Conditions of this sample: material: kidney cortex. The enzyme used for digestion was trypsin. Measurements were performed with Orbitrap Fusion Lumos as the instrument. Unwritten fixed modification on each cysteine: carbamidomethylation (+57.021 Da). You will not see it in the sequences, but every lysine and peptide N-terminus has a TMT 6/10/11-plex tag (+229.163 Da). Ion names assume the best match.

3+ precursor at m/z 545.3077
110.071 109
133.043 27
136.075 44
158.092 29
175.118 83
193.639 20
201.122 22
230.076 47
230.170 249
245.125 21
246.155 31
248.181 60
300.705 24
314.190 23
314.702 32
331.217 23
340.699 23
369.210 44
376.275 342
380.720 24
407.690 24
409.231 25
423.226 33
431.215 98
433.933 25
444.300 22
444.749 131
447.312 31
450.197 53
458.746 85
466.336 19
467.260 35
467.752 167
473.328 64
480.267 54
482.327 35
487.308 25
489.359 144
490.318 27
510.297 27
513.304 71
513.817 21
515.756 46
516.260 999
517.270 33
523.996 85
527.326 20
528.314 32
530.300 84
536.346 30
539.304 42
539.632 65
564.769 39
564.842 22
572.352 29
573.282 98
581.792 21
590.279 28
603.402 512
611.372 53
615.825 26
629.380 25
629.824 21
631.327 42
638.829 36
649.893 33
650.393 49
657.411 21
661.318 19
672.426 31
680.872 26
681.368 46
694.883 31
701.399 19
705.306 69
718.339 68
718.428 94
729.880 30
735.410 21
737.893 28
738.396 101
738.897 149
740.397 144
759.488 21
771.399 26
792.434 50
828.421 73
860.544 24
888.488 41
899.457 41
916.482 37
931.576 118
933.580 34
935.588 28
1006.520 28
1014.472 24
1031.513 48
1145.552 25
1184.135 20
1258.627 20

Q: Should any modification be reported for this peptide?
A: Yes, record deamidation on N7.

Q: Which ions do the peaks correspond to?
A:
376.275,y1
489.359,y2
603.402,y3
718.428,y4
1006.520,y7
193.639,b1++
314.702,b3++
423.226,b5++
916.482,b6
458.746,b6++
1031.513,b7
516.260,b7++
1145.552,b8
573.282,b8++
629.824,b9++
701.399,y4-NH3
615.825,y9-H2O++
482.327,b2-NH3
611.372,b3-NH3
771.399,b4-NH3
828.421,b5-NH3
899.457,b6-NH3
564.769,b8-NH3++
888.488,a6
539.304,precursor-H2O+++
539.632,precursor-NH3+++
230.076,int. N[Deamidated]N
133.043,immonium C(cam)
230.170,cleaved tag

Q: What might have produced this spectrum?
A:
#1 RLECGAN[Deamidated]NIK [secure]

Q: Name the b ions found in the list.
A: b1, b3, b5, b6, b7, b8 and b9.

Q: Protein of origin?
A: Uromodulin (UMOD, A0ABI7Z939), residues 333 to 342.

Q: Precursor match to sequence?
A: -0.6 ppm, based on a calculated m/z of 545.3081.

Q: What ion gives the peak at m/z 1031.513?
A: m/z 1031.513 is due to b7, that is, the first 7 residues (RLECGAN), charge 1+.